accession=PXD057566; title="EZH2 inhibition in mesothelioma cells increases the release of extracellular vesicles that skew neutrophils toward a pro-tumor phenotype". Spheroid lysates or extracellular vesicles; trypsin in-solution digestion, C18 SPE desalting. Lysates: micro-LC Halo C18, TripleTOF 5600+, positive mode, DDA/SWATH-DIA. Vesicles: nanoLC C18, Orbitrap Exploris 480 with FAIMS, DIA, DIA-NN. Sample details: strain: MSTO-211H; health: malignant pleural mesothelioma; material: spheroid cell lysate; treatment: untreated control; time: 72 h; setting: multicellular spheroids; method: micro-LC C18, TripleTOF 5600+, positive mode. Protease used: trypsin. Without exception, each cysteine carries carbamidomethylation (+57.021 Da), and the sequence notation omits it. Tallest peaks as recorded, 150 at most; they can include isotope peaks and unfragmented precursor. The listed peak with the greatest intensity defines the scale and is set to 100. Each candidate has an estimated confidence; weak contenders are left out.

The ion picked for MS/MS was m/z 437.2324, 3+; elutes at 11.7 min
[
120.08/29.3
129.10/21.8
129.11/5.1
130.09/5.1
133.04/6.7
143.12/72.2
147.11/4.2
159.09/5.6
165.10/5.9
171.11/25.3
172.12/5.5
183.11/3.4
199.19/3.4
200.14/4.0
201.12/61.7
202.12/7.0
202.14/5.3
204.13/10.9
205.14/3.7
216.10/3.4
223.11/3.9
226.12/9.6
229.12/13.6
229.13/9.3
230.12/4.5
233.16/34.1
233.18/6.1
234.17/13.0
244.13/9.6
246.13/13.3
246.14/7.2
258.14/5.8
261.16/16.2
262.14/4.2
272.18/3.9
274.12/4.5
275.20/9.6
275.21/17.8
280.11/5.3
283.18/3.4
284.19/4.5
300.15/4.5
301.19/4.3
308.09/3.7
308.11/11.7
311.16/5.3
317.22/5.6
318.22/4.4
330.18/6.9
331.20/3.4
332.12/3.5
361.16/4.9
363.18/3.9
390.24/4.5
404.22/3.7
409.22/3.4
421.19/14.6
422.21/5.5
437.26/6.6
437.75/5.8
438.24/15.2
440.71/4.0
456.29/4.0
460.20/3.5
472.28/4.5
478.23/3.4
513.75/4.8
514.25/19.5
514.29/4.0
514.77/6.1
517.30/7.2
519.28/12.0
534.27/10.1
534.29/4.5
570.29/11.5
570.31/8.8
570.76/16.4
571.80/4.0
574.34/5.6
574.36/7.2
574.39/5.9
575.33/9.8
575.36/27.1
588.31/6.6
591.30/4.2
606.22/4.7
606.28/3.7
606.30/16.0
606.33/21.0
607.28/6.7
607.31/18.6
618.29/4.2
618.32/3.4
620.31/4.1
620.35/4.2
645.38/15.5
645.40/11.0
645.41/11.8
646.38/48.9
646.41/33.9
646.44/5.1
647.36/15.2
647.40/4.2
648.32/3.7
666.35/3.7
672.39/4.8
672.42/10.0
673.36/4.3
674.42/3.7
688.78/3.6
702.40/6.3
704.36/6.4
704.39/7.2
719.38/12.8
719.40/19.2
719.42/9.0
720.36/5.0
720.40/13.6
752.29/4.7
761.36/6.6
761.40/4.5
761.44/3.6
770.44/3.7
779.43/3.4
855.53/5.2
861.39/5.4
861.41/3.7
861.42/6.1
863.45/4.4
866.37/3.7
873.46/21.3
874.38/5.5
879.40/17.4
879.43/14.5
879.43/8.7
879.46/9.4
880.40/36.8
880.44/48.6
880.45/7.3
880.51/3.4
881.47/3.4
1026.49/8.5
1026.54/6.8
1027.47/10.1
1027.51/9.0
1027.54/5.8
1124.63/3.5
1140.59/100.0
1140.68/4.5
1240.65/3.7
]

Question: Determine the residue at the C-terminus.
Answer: Residue: lysine (K).

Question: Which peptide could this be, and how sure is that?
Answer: AVLFCLSEDKK [99%]

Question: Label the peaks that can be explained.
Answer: [(120.08, "F immonium"), (129.10, "y1-H2O+"), (130.09, "y1-NH3+"), (133.04, "C(cam) immonium"), (143.12, "a2+"), (171.11, "b2+"), (275.21, "y2+"), (284.19, "b3+"), (390.24, "y3+"), (513.75, "y8++"), (519.28, "y4+"), (570.29, "y9++"), (591.30, "b5+"), (606.30, "y5+"), (704.39, "b6+"), (719.40, "y6+"), (720.40, "y6+ iso1"), (861.42, "y7-H2O+"), (879.43, "y7+"), (1026.49, "y8+")]

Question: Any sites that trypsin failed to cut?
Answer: 1 missed: after K10.

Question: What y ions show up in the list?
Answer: y2, y3, y4, y5, y6, y7, y8 and y9.

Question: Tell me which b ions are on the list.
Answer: b2, b3, b5 and b6.

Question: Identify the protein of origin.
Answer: Cofilin-1 (CFL1, P23528), residues 35 to 45.